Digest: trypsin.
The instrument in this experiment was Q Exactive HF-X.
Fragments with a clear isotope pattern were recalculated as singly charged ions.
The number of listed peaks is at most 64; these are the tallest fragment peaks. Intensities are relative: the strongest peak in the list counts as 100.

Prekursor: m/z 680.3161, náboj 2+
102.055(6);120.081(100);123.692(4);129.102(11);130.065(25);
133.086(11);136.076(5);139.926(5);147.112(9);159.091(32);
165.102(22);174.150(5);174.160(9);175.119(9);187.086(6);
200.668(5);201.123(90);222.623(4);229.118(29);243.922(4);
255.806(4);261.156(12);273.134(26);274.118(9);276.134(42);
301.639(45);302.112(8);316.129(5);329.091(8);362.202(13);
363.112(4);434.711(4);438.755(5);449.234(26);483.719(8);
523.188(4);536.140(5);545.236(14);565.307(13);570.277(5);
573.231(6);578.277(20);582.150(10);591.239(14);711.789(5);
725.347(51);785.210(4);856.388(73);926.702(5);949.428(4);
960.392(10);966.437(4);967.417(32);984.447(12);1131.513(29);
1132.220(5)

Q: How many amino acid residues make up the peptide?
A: It has 12 residues.

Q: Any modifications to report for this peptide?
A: Modifications to report: none.

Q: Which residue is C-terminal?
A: That is lysine (K).

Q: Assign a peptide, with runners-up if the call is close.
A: DIFQMFESTGGK
Probability correct: 0.99
Not ruled out: nothing close

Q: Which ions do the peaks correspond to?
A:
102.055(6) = Imm-E;120.081(100) = Imm-F;123.692(4) = n/a;129.102(11) = y1-H2O;130.065(25) = n/a;
133.086(11) = n/a;136.076(5) = n/a;139.926(5) = n/a;147.112(9) = y1;159.091(32) = n/a;
165.102(22) = n/a;174.150(5) = n/a;174.160(9) = n/a;175.119(9) = n/a;187.086(6) = n/a;
200.668(5) = n/a;201.123(90) = a2;222.623(4) = n/a;229.118(29) = b2;243.922(4) = n/a;
255.806(4) = n/a;261.156(12) = y3;273.134(26) = n/a;274.118(9) = n/a;276.134(42) = int FQ;
301.639(45) = n/a;302.112(8) = n/a;316.129(5) = n/a;329.091(8) = n/a;362.202(13) = y4;
363.112(4) = n/a;434.711(4) = n/a;438.755(5) = n/a;449.234(26) = y5;483.719(8) = y9-H2O^2;
523.188(4) = n/a;536.140(5) = n/a;545.236(14) = n/a;565.307(13) = n/a;570.277(5) = n/a;
573.231(6) = n/a;578.277(20) = y6;582.150(10) = n/a;591.239(14) = n/a;711.789(5) = n/a;
725.347(51) = y7;785.210(4) = n/a;856.388(73) = y8;926.702(5) = n/a;949.428(4) = n/a;
960.392(10) = n/a;966.437(4) = y9-H2O;967.417(32) = y9-NH3;984.447(12) = y9;1131.513(29) = y10;
1132.220(5) = n/a

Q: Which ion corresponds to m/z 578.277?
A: The signal at m/z 578.277 is annotated y6: the last 6 residues (ESTGGK), charge 1+.

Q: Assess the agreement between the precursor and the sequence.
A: The calculated value is m/z 680.3161, and the resulting error is 0.0 ppm.

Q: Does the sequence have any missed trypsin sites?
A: No, none.

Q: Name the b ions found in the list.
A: b2.